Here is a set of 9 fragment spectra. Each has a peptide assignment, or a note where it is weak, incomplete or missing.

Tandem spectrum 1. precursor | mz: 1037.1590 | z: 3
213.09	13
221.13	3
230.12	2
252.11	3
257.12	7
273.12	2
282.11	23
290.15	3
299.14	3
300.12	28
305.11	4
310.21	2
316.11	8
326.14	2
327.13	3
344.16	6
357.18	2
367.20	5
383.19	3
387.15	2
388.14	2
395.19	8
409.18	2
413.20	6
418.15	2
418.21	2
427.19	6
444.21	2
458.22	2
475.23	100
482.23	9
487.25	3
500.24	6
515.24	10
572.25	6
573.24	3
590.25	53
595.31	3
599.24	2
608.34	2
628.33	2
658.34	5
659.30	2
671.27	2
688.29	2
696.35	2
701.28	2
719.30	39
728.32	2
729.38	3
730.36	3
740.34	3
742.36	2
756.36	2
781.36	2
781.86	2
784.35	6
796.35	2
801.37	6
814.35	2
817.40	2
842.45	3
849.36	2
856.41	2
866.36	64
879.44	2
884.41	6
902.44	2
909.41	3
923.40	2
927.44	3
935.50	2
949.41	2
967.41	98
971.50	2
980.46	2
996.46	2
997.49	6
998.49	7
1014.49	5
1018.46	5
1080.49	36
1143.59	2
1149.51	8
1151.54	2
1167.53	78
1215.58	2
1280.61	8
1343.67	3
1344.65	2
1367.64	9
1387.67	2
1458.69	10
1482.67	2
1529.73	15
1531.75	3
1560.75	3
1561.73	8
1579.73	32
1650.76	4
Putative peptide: AANSTDQLTLKAEDAPDSLSLTFEN(deam)GQDR with an M+1 precursor
Estimated confidence: 0.90
Elemental formula: C129H206N36O53 | Order not fixed by the main ion series: A1-N3, T5-Q7, T9-K11, A12-E13, D28-R29
Peak labels:
* 290.15 = y2 +DR
* 418.21 = y3 +Q
* 475.23 = y4 +G
* 590.25 = y5 +N(deam)
* 719.30 = y6 +E
* 866.36 = y7 +F
* 967.41 = y8 +T
* 1080.49 = y9 +L
* 1167.53 = y10 +S
* 1280.61 = y11 +L
* 1367.64 = y12 +S
* 1482.67 = y13 +D
* 1579.73 = y14 +P
* 1650.76 = y15 +A
* 257.12 = b3 +AAN
* 344.16 = b4 +S
* 688.29 = b7 +TDQ
* 801.37 = b8 +L
* 1143.59 = b11 +TLK
* 1343.67 = b13 +AE
* 1458.69 = b14 +D
* 1529.73 = b15 +A
* 273.12 = y2-17
* 572.25 = y5-18
* 701.28 = y6-18
* 949.41 = y8-18
* 1149.51 = y10-18
* 781.36 = y14-18(2+)
* 781.86 = y14-17(2+)
* 326.14 = b4-18
* 327.13 = b4-17
* 427.19 = b5-18
* 671.27 = b7-17
* 784.35 = b8-17
* 884.41 = b9-18
* 997.49 = b10-18
* 998.49 = b10-17
* 756.36 = b15-18(2+)
* 213.09 = PD internal
* 282.11 = PDS-18 internal
* 300.12 = PDS internal
* 316.11 = AED internal
* 357.18 = DQL internal
* 387.15 = AEDA internal
* 413.20 = PDSL internal
* 444.21 = KAED internal
* 458.22 = TDQL internal
* 500.24 = PDSLS internal

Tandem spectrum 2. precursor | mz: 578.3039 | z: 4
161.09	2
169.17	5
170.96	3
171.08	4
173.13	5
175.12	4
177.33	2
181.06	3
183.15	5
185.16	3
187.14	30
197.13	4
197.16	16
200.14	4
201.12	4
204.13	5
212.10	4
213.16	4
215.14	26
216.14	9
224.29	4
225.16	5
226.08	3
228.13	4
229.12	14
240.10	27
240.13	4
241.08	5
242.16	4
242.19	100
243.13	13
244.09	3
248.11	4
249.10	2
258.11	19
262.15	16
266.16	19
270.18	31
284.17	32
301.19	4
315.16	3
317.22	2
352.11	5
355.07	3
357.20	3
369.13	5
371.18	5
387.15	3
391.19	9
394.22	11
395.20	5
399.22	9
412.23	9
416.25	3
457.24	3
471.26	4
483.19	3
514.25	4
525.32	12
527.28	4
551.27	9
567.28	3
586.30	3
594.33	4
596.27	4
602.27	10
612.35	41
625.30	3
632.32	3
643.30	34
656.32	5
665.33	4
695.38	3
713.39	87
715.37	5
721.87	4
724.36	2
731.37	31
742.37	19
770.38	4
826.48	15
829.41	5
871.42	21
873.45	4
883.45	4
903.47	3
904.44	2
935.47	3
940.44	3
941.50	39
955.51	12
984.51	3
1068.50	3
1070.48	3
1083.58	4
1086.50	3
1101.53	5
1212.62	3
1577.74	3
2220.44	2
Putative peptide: (cam)-VLEQENLSKEQEITSLQHK
Estimated confidence: 0.75
Peak labels:
* 284.17 = y2 +HK
* 412.23 = y3 +Q
* 525.32 = y4 +L
* 612.35 = y5 +S
* 713.39 = y6 +T
* 357.20 = y6(2+)
* 826.48 = y7 +I
* 955.51 = y8 +E
* 1083.58 = y9 +Q
* 1212.62 = y10 +E
* 270.18 = b2 +(cam)-VL
* 399.22 = b3 +E
* 527.28 = b4 +Q
* 656.32 = b5 +E
* 883.45 = b7 +NL
* 266.16 = y2-18
* 394.22 = y3-18
* 395.20 = y3-17
* 594.33 = y5-18
* 695.38 = y6-18
* 242.19 = a2
* 315.16 = NLS internal
* 387.15 = EQE internal

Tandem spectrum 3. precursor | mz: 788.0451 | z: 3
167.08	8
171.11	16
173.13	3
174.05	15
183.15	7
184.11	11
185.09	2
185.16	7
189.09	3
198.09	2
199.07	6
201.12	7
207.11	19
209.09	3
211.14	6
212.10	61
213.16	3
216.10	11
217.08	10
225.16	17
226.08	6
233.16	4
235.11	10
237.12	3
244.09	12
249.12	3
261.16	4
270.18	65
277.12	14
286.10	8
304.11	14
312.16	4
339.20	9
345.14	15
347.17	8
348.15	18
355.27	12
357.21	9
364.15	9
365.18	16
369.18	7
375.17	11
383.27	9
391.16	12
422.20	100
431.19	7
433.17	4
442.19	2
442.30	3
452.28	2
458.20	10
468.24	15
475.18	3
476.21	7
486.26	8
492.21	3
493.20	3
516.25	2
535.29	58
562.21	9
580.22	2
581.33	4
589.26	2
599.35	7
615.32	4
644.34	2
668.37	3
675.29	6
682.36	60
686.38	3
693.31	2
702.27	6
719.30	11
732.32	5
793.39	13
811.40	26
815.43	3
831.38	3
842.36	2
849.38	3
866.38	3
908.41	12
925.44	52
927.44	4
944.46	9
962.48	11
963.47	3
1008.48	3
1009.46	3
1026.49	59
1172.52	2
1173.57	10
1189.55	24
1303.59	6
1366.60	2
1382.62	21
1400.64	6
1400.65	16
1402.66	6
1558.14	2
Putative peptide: LGVLSESFEPNYTNEFLGW(diox)K
Estimated confidence: 0.90
Elemental formula: C109H156N24O35 | Order not fixed by the main ion series: L1-G2, S5-E6, F8-E9, W19-K20
Peak labels:
* 365.18 = y2 +W(diox)K
* 422.20 = y3 +G
* 535.29 = y4 +L
* 682.36 = y5 +F
* 811.40 = y6 +E
* 925.44 = y7 +N
* 1026.49 = y8 +T
* 1189.55 = y9 +Y
* 1303.59 = y10 +N
* 1400.65 = y11 +P
* 171.11 = b2 +LG
* 270.18 = b3 +V
* 383.27 = b4 +L
* 599.35 = b6 +SE
* 686.38 = b7 +S
* 962.48 = b9 +FE
* 1173.57 = b11 +PN
* 347.17 = y2-18
* 348.15 = y2-17
* 793.39 = y6-18
* 908.41 = y7-17
* 1008.48 = y8-18
* 1009.46 = y8-17
* 1172.52 = y9-17
* 452.28 = b5-18
* 581.33 = b6-18
* 668.37 = b7-18
* 815.43 = b8-18
* 944.46 = b9-18
* 355.27 = a4
* 173.13 = LS-28 internal
* 184.11 = PN-28 internal
* 185.16 = VL-28 internal
* 189.09 = SE-28 internal
* 198.09 = TN-18 internal
* 199.07 = SE-18 internal
* 201.12 = LS internal
* 207.11 = SF-28 internal
* 212.10 = PN internal
* 213.16 = VL internal
* 216.10 = TN internal
* 217.08 = SE internal
* 226.08 = NE-18 internal
* 233.16 = FL-28 internal
* 235.11 = SF internal
* 244.09 = NE internal
* 249.12 = FE-28 internal
* 261.16 = FL internal
* 277.12 = FE internal
* 286.10 = SES-18 internal
* 304.11 = SES internal
* 345.14 = TNE internal
* 357.21 = GVLS internal
* 364.15 = ESF internal
* 375.17 = PNY internal
* 391.16 = NEF internal
* 476.21 = PNYT internal
* 492.21 = TNEF internal
* 719.30 = PNYTNE internal

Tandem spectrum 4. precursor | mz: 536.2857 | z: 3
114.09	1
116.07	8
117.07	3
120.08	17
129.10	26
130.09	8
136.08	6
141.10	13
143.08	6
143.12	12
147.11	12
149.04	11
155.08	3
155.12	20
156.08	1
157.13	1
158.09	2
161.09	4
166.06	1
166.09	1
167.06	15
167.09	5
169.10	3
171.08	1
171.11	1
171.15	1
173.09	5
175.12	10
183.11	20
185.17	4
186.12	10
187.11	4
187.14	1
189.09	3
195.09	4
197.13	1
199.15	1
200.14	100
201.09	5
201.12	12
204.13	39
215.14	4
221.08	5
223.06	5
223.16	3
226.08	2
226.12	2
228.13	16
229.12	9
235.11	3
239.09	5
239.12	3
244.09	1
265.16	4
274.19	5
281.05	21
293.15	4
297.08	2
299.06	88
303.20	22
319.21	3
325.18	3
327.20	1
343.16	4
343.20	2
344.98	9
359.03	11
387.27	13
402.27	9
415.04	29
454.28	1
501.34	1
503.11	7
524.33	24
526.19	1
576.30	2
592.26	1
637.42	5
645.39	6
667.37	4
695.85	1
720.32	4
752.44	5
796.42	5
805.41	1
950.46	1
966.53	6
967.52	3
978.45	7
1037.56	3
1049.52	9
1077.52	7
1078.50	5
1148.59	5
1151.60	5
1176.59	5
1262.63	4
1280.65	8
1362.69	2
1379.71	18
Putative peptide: NIVENAGLEGSVVVGK with a sodium ion in place of a proton (+21.982 Da) (unlocalised)
Estimated confidence: 0.90
Peak labels:
* 147.11 = y1 +K
* 204.13 = y2 +G
* 303.20 = y3 +V
* 402.27 = y4 +V
* 501.34 = y5 +V
* 645.39 = y7 +GS
* 796.42 = y8 +E(na)
* 966.53 = y10 +GL
* 1037.56 = y11 +A
* 1151.60 = y12 +N
* 576.30 = y12(2+)
* 1280.65 = y13 +E
* 1379.71 = y14 +V
* 228.13 = b2 +NI
* 327.20 = b3 +V
* 129.10 = y1-18
* 130.09 = y1-17
* 186.12 = y2-18
* 187.11 = y2-17
* 1262.63 = y13-18
* 1362.69 = y14-17
* 200.14 = a2
* 343.16 = VEN internal
* 343.20 = GSVV internal

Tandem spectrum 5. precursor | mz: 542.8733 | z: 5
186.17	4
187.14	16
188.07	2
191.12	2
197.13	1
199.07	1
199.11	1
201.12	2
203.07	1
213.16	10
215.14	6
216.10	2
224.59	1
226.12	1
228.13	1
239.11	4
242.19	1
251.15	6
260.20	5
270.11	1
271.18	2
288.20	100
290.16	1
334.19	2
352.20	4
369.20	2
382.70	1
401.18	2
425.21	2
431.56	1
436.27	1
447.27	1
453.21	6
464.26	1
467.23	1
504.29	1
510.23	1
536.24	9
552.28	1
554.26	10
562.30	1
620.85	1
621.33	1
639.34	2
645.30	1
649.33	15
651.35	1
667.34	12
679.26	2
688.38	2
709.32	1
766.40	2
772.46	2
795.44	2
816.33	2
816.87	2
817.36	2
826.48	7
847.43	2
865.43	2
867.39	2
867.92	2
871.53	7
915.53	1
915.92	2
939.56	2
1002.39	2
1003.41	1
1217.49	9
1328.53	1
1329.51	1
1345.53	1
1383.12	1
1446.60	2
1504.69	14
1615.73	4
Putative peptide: LVSDIHTLPTQSQWHYDREDIR with an M+1 precursor
Estimated confidence: 0.99
Elemental formula: C119H181N35O38 | Order not fixed by the main ion series: L1-V2, S3-T7, H15-D17, R18-D20, I21-R22
Peak labels:
* 288.20 = y2 +IR
* 688.38 = y5 +RED
* 552.28 = y8(2+) +HYD
* 645.30 = y9(2+) +W
* 709.32 = y10(2+) +Q
* 1504.69 = y11 +S
* 816.87 = y12(2+) +Q
* 867.39 = y13(2+) +T
* 915.92 = y14(2+) +P
* 213.16 = b2 +LV
* 766.40 = b7
* 271.18 = y2-17
* 1615.73 = y12-17
* 187.14 = TL-28 internal
* 197.13 = TL-18 internal
* 199.11 = PT internal
* 203.07 = SD internal
* 215.14 = TL internal
* 239.11 = HT internal
* 352.20 = IHT internal
* 401.18 = DRE internal
* 453.21 = SDIH internal

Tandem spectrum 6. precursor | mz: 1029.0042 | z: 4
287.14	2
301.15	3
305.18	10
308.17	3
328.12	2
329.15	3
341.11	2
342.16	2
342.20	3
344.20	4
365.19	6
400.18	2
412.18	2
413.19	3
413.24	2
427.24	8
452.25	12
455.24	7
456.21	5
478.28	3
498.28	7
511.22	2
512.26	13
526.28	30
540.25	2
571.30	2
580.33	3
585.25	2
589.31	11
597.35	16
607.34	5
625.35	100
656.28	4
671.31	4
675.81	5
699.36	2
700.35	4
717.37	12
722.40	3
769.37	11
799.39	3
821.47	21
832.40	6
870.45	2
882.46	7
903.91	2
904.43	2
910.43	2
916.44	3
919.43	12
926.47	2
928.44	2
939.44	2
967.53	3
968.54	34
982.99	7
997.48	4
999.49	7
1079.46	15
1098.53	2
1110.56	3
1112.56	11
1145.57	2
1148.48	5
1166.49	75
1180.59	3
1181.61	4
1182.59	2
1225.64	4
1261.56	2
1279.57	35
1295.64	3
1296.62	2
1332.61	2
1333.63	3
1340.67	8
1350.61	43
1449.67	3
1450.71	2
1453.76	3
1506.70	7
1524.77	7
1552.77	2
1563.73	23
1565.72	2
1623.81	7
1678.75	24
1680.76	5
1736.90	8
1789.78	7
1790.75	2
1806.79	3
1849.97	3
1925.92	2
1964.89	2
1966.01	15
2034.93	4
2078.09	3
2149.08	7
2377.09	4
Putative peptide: LFGHAVPVFPDDKEAILDLASAQN(deam)GGVAISC(cam)SDQHFGTK
Estimated confidence: 0.98
Elemental formula: C182H278N48O59S | Order not fixed by the main ion series: L1-H4, P10-D12, K13-E14, D18-L19, S21-A22, G37-K39
Peak labels:
* 305.18 = y3 +GTK
* 452.25 = y4 +F
* 589.31 = y5 +H
* 717.37 = y6 +Q
* 832.40 = y7 +D
* 919.43 = y8 +S
* 1079.46 = y9 +C(cam)
* 1166.49 = y10 +S
* 1279.57 = y11 +I
* 1350.61 = y12 +A
* 675.81 = y12(2+)
* 1449.67 = y13 +V
* 1506.70 = y14 +G
* 1563.73 = y15 +G
* 1678.75 = y16 +N(deam)
* 1806.79 = y17 +Q
* 903.91 = y17(2+)
* 1964.89 = y19 +SA
* 2377.09 = y23
* 455.24 = b4
* 526.28 = b5 +A
* 625.35 = b6 +V
* 722.40 = b7 +P
* 821.47 = b8 +V
* 968.54 = b9 +F
* 1295.64 = b12 +PDD
* 1552.77 = b14 +KE
* 1623.81 = b15 +A
* 1736.90 = b16 +I
* 1849.97 = b17 +L
* 2078.09 = b19 +DL
* 571.30 = y5-18
* 699.36 = y6-18
* 700.35 = y6-17
* 1148.48 = y10-18
* 1261.56 = y11-18
* 1332.61 = y12-18
* 1789.78 = y17-17
* 607.34 = b6-18
* 427.24 = a4
* 498.28 = a5
* 597.35 = a6
* 287.14 = SAQ internal
* 308.17 = HAV internal
* 328.12 = PDD internal
* 329.15 = N(deam)GGV internal
* 342.16 = FGH internal
* 342.20 = ILD internal
* 344.20 = PVF internal
* 365.19 = GHAV internal
* 413.19 = QHF internal
* 413.24 = AILD internal
* 456.21 = PDDK internal
* 585.25 = PDDKE internal
* 671.31 = PVFPDD internal

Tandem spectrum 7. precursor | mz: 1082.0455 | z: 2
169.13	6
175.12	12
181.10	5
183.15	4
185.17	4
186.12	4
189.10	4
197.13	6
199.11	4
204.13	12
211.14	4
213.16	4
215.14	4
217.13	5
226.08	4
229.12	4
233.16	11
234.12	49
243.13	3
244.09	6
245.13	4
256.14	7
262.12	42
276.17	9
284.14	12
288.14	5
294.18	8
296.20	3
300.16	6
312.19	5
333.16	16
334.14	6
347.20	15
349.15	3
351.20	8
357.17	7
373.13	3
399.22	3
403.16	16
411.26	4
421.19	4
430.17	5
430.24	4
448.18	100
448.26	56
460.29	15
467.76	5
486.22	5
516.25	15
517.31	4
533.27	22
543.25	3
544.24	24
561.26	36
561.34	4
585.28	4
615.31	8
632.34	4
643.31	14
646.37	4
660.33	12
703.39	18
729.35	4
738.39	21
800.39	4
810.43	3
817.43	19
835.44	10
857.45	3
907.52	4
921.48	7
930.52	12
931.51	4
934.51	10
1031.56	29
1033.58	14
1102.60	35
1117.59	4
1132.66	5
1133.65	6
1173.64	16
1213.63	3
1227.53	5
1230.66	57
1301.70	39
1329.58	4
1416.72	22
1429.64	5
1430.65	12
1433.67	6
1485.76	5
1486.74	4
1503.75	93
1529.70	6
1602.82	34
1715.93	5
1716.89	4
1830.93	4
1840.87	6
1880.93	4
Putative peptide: (cam)-GFADLVSDAGAATLNGWLATR
Estimated confidence: 0.60
Peak labels:
* 175.12 = y1 +R
* 276.17 = y2 +T
* 347.20 = y3 +A
* 460.29 = y4 +L
* 646.37 = y5 +W
* 703.39 = y6 +G
* 817.43 = y7 +N
* 930.52 = y8 +L
* 1031.56 = y9 +T
* 1102.60 = y10 +A
* 1173.64 = y11 +A
* 1230.66 = y12 +G
* 1301.70 = y13 +A
* 1416.72 = y14 +D
* 1503.75 = y15 +S
* 1602.82 = y16 +V
* 1830.93 = y18 +DL
* 262.12 = b2 +(cam)-GF
* 333.16 = b3 +A
* 448.18 = b4 +D
* 561.26 = b5 +L
* 660.33 = b6 +V
* 1213.63 = y12-17
* 1485.76 = y15-18
* 1486.74 = y15-17
* 430.17 = b4-18
* 543.25 = b5-18
* 234.12 = a2
* 533.27 = a5
* 632.34 = a6
* 185.17 = LV-28 internal
* 197.13 = TL-18 internal
* 213.16 = LV internal
* 215.14 = TL internal
* 229.12 = DL internal
* 244.09 = DAG internal
* 300.16 = ADL internal
* 334.14 = FAD internal
* 399.22 = ADLV internal

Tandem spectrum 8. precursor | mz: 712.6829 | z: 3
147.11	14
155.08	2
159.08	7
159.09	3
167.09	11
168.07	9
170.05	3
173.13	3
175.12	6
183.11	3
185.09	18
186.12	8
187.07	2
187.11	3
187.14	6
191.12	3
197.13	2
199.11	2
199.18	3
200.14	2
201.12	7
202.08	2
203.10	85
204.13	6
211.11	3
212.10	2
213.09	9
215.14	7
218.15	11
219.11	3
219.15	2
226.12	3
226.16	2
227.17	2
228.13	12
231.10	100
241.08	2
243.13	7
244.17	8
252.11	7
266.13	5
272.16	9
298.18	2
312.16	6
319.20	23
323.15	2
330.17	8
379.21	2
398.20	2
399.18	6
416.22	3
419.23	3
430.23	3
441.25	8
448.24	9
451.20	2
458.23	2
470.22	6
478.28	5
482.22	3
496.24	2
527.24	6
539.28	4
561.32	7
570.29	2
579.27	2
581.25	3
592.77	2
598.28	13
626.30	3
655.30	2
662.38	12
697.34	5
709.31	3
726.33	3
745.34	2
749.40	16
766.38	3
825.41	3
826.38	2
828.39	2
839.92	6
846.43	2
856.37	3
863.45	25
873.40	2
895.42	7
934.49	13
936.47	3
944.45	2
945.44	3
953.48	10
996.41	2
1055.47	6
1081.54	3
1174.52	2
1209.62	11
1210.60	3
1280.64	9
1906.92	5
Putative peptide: TEVQFGH(cam)AGAFANSTLETAK
Estimated confidence: 0.75
Peak labels:
* 147.11 = y1 +K
* 218.15 = y2 +A
* 319.20 = y3 +T
* 448.24 = y4 +E
* 561.32 = y5 +L
* 662.38 = y6 +T
* 749.40 = y7 +S
* 863.45 = y8 +N
* 934.49 = y9 +A
* 1081.54 = y10 +F
* 1209.62 = y12 +GA
* 1280.64 = y13 +A
* 766.38 = y15(2+) +GH(cam)
* 839.92 = y16(2+) +F
* 953.48 = y18(2+) +VQ
* 231.10 = b2 +TE
* 330.17 = b3 +V
* 458.23 = b4 +Q
* 1055.47 = b10
* 200.14 = y2-18
* 201.12 = y2-17
* 430.23 = y4-18
* 272.16 = y5-18(2+)
* 846.43 = y8-17
* 895.42 = y17-17(2+)
* 213.09 = b2-18
* 312.16 = b3-18
* 592.77 = b11-18(2+)
* 203.10 = a2
* 187.14 = TL-28 internal
* 191.12 = AF-28 internal
* 197.13 = TL-18 internal
* 202.08 = NS internal
* 215.14 = TL internal
* 219.11 = AF internal
* 228.13 = VQ internal
* 243.13 = LE internal
* 252.11 = GH(cam) internal
* 266.13 = H(cam)A internal
* 323.15 = GH(cam)A internal
* 399.18 = FGH(cam) internal
* 416.22 = NSTL internal
* 470.22 = FGH(cam)A internal
* 527.24 = QFGH(cam) internal

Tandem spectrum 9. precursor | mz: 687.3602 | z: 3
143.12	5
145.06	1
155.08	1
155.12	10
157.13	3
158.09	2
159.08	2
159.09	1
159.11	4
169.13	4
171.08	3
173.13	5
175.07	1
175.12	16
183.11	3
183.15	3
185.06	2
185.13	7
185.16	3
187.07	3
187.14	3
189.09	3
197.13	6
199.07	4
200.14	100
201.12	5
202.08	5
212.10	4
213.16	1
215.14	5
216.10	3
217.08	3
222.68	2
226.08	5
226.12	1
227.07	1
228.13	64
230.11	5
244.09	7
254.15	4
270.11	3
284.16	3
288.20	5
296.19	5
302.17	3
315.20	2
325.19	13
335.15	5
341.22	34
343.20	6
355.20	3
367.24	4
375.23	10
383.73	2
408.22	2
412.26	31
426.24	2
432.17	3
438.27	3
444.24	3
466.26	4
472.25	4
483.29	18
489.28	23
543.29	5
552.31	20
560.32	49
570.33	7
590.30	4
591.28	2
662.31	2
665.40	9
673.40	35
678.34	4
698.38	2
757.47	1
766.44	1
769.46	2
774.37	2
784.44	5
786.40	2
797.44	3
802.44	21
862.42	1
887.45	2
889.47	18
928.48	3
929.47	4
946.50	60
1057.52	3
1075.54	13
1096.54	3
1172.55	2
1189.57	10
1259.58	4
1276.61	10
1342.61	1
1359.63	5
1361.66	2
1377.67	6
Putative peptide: (cam)-AVIAASITSNEGSELANSIR
Estimated confidence: 0.70
Peak labels:
* 175.12 = y1 +R
* 288.20 = y2 +I
* 375.23 = y3 +S
* 489.28 = y4 +N
* 560.32 = y5 +A
* 673.40 = y6 +L
* 802.44 = y7 +E
* 889.47 = y8 +S
* 946.50 = y9 +G
* 1075.54 = y10 +E
* 1189.57 = y11 +N
* 1276.61 = y12 +S
* 1377.67 = y13 +T
* 228.13 = b2 +(cam)-AV
* 341.22 = b3 +I
* 412.26 = b4 +A
* 483.29 = b5 +A
* 570.33 = b6 +S
* 158.09 = y1-17
* 472.25 = y4-17
* 543.29 = y5-17
* 928.48 = y9-18
* 929.47 = y9-17
* 1057.52 = y10-18
* 1172.55 = y11-17
* 1259.58 = y12-17
* 552.31 = b6-18
* 665.40 = b7-18
* 766.44 = b8-18
* 200.14 = a2
* 145.06 = GS internal
* 157.13 = IA-28 internal
* 159.08 = AS internal
* 171.08 = TS-18 internal
* 173.13 = SI-28 internal
* 183.11 = SI-18 internal
* 185.13 = IA internal
* 185.16 = VI-28 internal
* 187.07 = EG internal
* 187.14 = IT-28 internal
* 189.09 = TS internal
* 197.13 = IT-18 internal
* 199.07 = SE-18 internal
* 201.12 = SI internal
* 202.08 = SN internal
* 212.10 = AAS-18 internal
* 213.16 = VI internal
* 215.14 = IT internal
* 216.10 = NE-28 internal
* 217.08 = SE internal
* 226.08 = NE-18 internal
* 230.11 = AAS internal
* 244.09 = NE internal
* 284.16 = SIT-18 internal
* 302.17 = SIT internal
* 343.20 = IAAS internal
* 432.17 = TSNE internal

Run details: The sample is from Verticillium dahliae JR2. Mycelium grown 5 days in potato dextrose medium; protein extraction, GFP-Trap agarose pull-down, chloroform-methanol extraction, trypsin digest with RapiGest, StageTip cleanup; nanoLC-MS/MS on Q Exactive HF (HCD), MaxQuant/Perseus label-free analysis. Digestion was done with trypsin. Mass spectrometer used: Q Exactive HF. Fragment m/z values are singly charged equivalents where a charge could be assigned, and as recorded otherwise.